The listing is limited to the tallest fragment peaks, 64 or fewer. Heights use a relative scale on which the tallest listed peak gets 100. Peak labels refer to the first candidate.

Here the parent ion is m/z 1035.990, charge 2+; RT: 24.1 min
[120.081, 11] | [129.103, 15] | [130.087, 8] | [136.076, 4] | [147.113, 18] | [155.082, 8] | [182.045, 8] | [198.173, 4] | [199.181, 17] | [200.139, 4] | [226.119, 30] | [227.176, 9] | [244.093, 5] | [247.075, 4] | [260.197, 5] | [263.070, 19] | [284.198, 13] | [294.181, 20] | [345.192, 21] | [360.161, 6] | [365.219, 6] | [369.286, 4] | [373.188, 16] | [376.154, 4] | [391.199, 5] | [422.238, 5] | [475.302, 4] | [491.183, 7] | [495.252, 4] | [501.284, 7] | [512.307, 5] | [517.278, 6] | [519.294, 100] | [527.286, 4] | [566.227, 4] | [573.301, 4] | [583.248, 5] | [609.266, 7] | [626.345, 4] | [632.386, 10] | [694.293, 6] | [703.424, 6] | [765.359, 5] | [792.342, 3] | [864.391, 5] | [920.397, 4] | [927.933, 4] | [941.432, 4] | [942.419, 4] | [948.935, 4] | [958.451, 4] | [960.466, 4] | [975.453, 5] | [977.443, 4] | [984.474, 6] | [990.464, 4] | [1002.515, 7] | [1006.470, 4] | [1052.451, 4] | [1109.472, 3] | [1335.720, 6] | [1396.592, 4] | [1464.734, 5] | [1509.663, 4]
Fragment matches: {"y_1 +K": 147.113, "y_2 +F": 294.181, "y_3 +A": 365.219, "y_4 +G": 422.238, "y_5 +P": 519.294, "b_2 +II": 227.176, "b_3 +G": 284.198, "b_7": 792.342, "b_9 +AG": 920.397, "y_1-18": 129.103, "y_1-17": 130.087, "y_10-18": 1002.515, "a_2": 199.181, "internal PG": 155.082, "internal PGA": 226.119, "internal PGAF": 373.188, "immonium F": 120.081}
Likeliest peptide: IIGLDQVAGMSETALPGAFK, carrying an iron(III) ion in place of three protons (+52.911 Da) at an undetermined site
Probability: 90%
Runners-up: none close

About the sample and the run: The study covers Homo sapiens and Mus musculus. Proteolysis: trypsin. The data were collected using HCD fragmentation.